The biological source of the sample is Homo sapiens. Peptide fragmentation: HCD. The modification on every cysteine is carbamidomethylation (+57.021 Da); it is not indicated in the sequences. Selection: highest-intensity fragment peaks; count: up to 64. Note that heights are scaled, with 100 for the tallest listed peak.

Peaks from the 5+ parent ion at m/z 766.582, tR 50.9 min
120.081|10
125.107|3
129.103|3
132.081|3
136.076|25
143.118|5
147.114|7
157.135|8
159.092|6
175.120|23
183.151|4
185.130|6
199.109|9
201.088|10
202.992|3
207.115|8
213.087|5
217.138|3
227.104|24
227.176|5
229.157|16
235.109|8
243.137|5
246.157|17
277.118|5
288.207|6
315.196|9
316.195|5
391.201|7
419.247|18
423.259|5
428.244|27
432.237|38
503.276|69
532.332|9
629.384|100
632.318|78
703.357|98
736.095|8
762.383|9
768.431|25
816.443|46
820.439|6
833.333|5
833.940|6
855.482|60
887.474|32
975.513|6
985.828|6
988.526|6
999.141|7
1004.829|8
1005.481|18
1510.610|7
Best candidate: [+43.0058]-N[+0.9840]YQPPTVVPGGDLAKVQRAVCMLSNTTAIAEAWAR - 0.40; or [+43.0058]-NYQ[+0.9840]PPTVVPGGDLAKVQRAVCMLSNTTAIAEAWAR - 0.15; or [+43.0058]-NYQPPTVVPGGDLAKVQRAVCMLSNTTAIAEAWAR at M+1 - 0.15; or [+43.0058]-NYQPPTVVPGGDLAKVQ[+0.9840]RAVCMLSNTTAIAEAWAR - 0.10
Ions assigned, taking the likeliest candidate: immonium Y 136.076 | internal LA-CO 157.135 | immonium W 159.092 | y1+ 175.120 | internal LA 185.130 | internal PT 199.109 | internal AE 201.088 | y2+ 246.157 | y3+ 432.237 | y4+ 503.276 | y5+ 632.318 | y6+ 703.357 | y7+ 816.443 | y8+ 887.474 | y9+ 988.526